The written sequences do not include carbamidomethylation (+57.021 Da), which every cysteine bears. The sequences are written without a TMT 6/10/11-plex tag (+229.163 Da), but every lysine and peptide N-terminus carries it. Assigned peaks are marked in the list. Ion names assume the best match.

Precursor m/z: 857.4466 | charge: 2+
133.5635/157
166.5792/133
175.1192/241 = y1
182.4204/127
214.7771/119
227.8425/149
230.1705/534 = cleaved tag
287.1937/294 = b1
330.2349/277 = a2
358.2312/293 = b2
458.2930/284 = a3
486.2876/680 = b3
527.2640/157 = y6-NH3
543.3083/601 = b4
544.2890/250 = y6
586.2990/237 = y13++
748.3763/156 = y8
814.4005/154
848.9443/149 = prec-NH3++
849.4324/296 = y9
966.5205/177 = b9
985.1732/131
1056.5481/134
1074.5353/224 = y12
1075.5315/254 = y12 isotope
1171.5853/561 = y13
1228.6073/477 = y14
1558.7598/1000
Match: GAQGPPGATGFP(ox)GAAGR
P(correct): 70%
Measured neutral mass: 1712.879 Da

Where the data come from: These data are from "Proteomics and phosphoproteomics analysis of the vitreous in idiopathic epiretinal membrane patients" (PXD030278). The sample was prepared from Homo sapiens. Sample details: material: vitreous humor. The protease here was trypsin. Setup: Orbitrap Exploris 480, HCD.